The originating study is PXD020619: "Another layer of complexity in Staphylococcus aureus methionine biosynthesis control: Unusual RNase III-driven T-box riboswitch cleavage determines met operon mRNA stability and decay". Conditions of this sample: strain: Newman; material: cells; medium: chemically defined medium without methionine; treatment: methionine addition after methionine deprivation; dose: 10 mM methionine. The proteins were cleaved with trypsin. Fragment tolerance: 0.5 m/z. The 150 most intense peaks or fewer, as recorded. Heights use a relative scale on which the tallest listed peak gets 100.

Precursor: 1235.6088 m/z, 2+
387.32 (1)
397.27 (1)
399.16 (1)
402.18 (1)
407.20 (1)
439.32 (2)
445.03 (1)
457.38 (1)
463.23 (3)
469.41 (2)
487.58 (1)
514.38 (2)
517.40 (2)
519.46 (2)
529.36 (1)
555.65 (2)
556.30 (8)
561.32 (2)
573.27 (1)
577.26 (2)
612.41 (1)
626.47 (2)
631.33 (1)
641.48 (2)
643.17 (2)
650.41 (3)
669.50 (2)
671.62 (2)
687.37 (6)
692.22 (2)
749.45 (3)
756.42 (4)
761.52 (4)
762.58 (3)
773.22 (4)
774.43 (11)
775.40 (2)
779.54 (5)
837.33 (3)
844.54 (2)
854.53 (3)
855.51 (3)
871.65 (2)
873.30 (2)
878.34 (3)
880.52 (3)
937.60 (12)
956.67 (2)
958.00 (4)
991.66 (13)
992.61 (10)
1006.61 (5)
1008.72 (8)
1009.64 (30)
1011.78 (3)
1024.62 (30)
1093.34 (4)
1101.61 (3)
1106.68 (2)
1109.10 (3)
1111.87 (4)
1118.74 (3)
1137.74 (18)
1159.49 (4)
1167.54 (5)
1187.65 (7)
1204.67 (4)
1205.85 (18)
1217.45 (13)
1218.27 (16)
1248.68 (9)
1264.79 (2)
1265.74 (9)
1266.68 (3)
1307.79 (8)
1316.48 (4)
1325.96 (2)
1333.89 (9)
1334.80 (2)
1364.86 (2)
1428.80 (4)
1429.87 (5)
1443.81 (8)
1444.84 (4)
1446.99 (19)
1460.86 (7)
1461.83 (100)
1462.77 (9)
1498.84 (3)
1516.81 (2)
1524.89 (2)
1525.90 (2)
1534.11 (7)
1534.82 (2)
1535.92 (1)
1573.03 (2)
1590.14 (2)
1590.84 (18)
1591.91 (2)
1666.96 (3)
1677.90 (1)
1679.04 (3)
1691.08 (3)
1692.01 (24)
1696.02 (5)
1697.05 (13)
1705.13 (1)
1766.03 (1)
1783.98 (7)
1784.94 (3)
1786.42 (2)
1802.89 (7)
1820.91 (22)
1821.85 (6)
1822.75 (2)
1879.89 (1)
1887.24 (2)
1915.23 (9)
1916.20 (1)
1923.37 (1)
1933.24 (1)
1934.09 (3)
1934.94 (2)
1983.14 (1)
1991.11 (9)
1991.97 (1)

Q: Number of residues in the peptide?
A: Residue count: 22.

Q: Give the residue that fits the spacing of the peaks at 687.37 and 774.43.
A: They sit 87.06 apart, and that matches serine (S) (residue mass 87.03).

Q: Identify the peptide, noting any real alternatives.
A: K[+8.0142]NTQGIETEPVQLSYSMSAQDK[+8.0142], secure, 99%

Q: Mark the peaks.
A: 469.41 is y4 | 556.30 is y5 | 687.37 is y6 | 774.43 is y7 | 937.60 is y8 | 1024.62 is y9 | 1137.74 is y10 | 1265.74 is y11 | 1461.83 is y13 | 1590.84 is y14 | 1692.01 is y15 | 1820.91 is y16 | 1934.09 is y17 | 1991.11 is y18 | 650.41 is b6 | 779.54 is b7 | 880.52 is b8 | 1009.64 is b9 | 1106.68 is b10 | 1205.85 is b11 | 1333.89 is b12 | 1446.99 is b13 | 1534.11 is b14 | 1697.05 is b15 | 1783.98 is b16 | 1915.23 is b17 | 756.42 is y7-H2O | 1006.61 is y9-H2O | 1248.68 is y11-NH3 | 1443.81 is y13-H2O | 761.52 is b7-H2O | 991.66 is b9-H2O | 1429.87 is b13-NH3 | 1679.04 is b15-H2O | 775.40 is y7 M+1 | 1266.68 is y11 M+1 | 1334.80 is b12 M+1 | 1462.77 is y13 M+1 | 1591.91 is y14 M+1 | 1784.94 is b16 M+1 | 1821.85 is y16 M+1 | 1916.20 is b17 M+1 | 1934.94 is y17 M+1 | 1991.97 is y18 M+1

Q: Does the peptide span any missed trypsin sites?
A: Zero missed sites.

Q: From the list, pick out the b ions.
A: b6, b7, b8, b9, b10, b11, b12, b13, b14, b15, b16 and b17.